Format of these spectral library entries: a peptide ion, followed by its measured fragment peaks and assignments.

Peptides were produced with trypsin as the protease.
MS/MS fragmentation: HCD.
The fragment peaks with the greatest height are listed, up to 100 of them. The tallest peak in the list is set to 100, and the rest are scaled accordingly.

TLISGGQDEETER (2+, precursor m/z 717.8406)
- 120.081,3
- 126.930,2
- 129.102,24
- 130.050,1
- 130.086,1
- 133.043,2
- 136.076,8
- 147.113,5
- 148.060,5
- 155.082,1
- 157.061,1
- 173.128,4
- 175.119,11 y1
- 183.114,1
- 186.087,2
- 187.125,2
- 187.144,48 a2
- 189.087,1
- 195.113,1
- 199.179,1
- 201.124,11
- 213.086,1
- 215.139,56 b2
- 219.149,4
- 226.118,4
- 226.155,23
- 229.118,4
- 235.143,1
- 241.081,3
- 242.150,1
- 244.129,1
- 244.164,6
- 245.113,19
- 248.070,1
- 259.092,6
- 268.163,1
- 274.186,6
- 283.174,8
- 292.165,1
- 325.223,4
- 328.223,5 b3
- 341.183,2
- 342.166,100
- 355.161,5
- 372.187,4
- 382.246,7
- 388.137,1
- 396.261,14
- 405.211,4 y3
- 467.334,9
- 470.187,8
- 470.258,4
- 477.320,16
- 495.329,32
- 534.249,5 y4
- 538.799,1
- 554.229,5 y10^2
- 581.253,1
- 585.291,1
- 595.331,10
- 598.284,34
- 610.769,5 y11^2
- 632.336,8
- 660.845,5
- 663.295,10 y5
- 685.358,4
- 686.335,2
- 695.336,5
- 697.349,5
- 708.332,5
- 708.847,8
- 721.425,2
- 778.321,11 y6
- 849.478,4
- 858.424,3
- 906.382,4 y7
- 921.427,2
- 922.485,4
- 928.460,1
- 929.455,6
- 939.442,36
- 945.430,5
- 957.497,4
- 963.401,10 y8
- 964.529,7
- 965.515,2
- 979.514,4
- 1020.421,33 y9
- 1022.464,1
- 1028.522,5
- 1038.506,5
- 1058.530,2
- 1089.442,4 y10-H2O
- 1092.604,28
- 1094.600,2
- 1107.455,82 y10
- 1157.579,6
- 1187.537,3
- 1194.525,4
- 1220.540,27 y11
Confidence in the match: 0.99

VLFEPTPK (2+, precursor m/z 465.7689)
- 120.081,22 imm. F
- 126.924,3
- 126.940,6
- 128.106,3
- 129.102,23 y1-H2O
- 130.086,12 y1-NH3
- 136.076,21
- 147.113,24 y1
- 171.112,30
- 173.128,100
- 175.117,6
- 182.081,4
- 183.113,3
- 183.148,5
- 185.164,71 a2
- 197.128,5
- 199.107,16
- 199.180,49
- 201.123,51
- 213.159,23 b2
- 215.138,11
- 216.097,5
- 218.149,4
- 226.154,10 y2-H2O
- 227.174,16
- 229.117,3
- 233.163,5
- 243.133,5
- 244.091,4
- 244.165,33 y2
- 246.179,11
- 249.119,3
- 256.128,3
- 260.198,4
- 261.158,11
- 265.145,3
- 277.117,5
- 279.135,22
- 303.433,9
- 329.181,4
- 345.212,3 y3
- 366.212,25
- 375.233,12
- 424.254,19 y4-H2O
- 442.264,27 y4
- 476.265,3
- 488.318,12
- 489.308,5
- 521.276,4
- 553.296,5 y5-H2O
- 563.301,13
- 571.307,5 y5
- 574.317,14
- 600.331,4
- 616.378,4
- 618.341,15
- 625.300,4
- 686.330,4
- 687.396,6
- 703.409,90
- 713.407,3
- 718.375,62 y6
- 731.425,64
- 733.407,42
- 816.490,23
- 831.461,12 y7
- 834.457,47
- 844.444,5
Confidence in the match: 0.99

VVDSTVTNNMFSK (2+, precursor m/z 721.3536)
- 120.081,34 imm. F
- 122.081,9
- 127.184,3
- 129.066,4
- 129.102,29 y1-H2O
- 130.086,10 y1-NH3
- 133.043,7
- 136.075,97
- 143.118,9
- 147.076,4
- 147.113,16 y1
- 159.077,8
- 171.113,9
- 171.149,63 a2
- 173.128,6
- 175.118,12
- 185.092,4
- 185.128,8
- 185.165,7
- 187.108,3
- 187.144,10
- 197.128,8
- 199.143,30 b2
- 199.180,4
- 201.122,12
- 203.066,6
- 203.102,7
- 213.087,6
- 213.159,6
- 215.102,3
- 215.138,8
- 216.098,6
- 226.118,8
- 228.134,3
- 231.097,11
- 233.164,5
- 234.145,9 y2
- 235.108,3
- 240.135,5
- 242.149,11
- 244.093,4
- 244.138,12
- 244.167,6
- 261.157,7
- 263.103,8
- 283.106,5
- 283.143,8
- 286.102,7
- 297.159,19
- 299.138,100
- 314.169,13 b3
- 325.152,12
- 327.132,29
- 327.237,7
- 334.141,4
- 367.161,7
- 381.212,8 y3
- 385.171,6
- 430.202,27
- 512.252,6 y4
- 529.270,22
- 589.275,11
- 636.289,4
- 646.281,11
- 672.404,6
- 676.305,13
- 683.349,10
- 689.334,4
- 695.286,6
- 703.353,8
- 704.285,7
- 712.349,4 parent-H2O^2
- 740.341,9 y6
- 747.343,29
- 789.386,3
- 790.382,9
- 795.377,4
- 798.370,16
- 841.385,31 y7
- 853.381,8
- 854.384,17
- 862.369,44
- 863.348,12
- 920.357,25
- 940.451,18 y8
- 941.441,8
- 945.438,40
- 1009.438,63
- 1028.460,4
- 1041.498,12 y9
- 1047.537,7
- 1083.425,11
- 1128.530,14 y10
- 1129.518,8
- 1150.563,3
- 1172.494,7
- 1225.534,3 y11-H2O
- 1226.545,6 y11-NH3
- 1242.541,4
- 1243.563,38 y11
Confidence in the match: 0.99

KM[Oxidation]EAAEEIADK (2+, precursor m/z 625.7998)
- 126.925,4
- 126.935,4
- 129.102,73 y1-H2O
- 130.086,9 y1-NH3
- 147.113,29 y1
- 175.119,4
- 195.112,3
- 196.145,3
- 197.127,3
- 198.809,4
- 212.139,14 b2-CH4SO
- 214.155,4
- 226.117,4
- 244.128,3 y2-H2O
- 259.112,3 b2-NH3
- 262.140,27 y2
- 276.136,8 b2
- 277.085,3 int. M[Oxidation]E
- 333.177,24 y3
- 446.259,12 y4
- 529.749,8 y10-CH4SO^2
- 536.250,4
- 561.295,4
- 561.753,4 y10^2
- 575.298,5 y5
- 584.308,16
- 584.802,25
- 585.291,24
- 593.310,4
- 593.801,100 parent-CH4SO^2
- 594.295,23
- 616.306,11
- 616.804,29 parent-H2O^2
- 617.291,43 parent-NH3^2
- 618.312,9
- 676.291,4 b6
- 704.346,12 y6
- 713.345,3
- 741.341,3 b7-CH4SO
- 775.377,10 y7
- 805.335,18 b7
- 846.420,24 y8
- 854.410,3
- 861.432,5
- 918.415,4 b8
- 925.458,4 b9-CH4SO
- 944.471,9
- 975.462,39 y9
- 976.452,5
- 1040.488,10 b10-CH4SO
- 1058.503,27 y10-CH4SO
- 1104.480,10 b10
- 1122.497,25 y10
- 1123.472,4
Confidence in the match: 0.99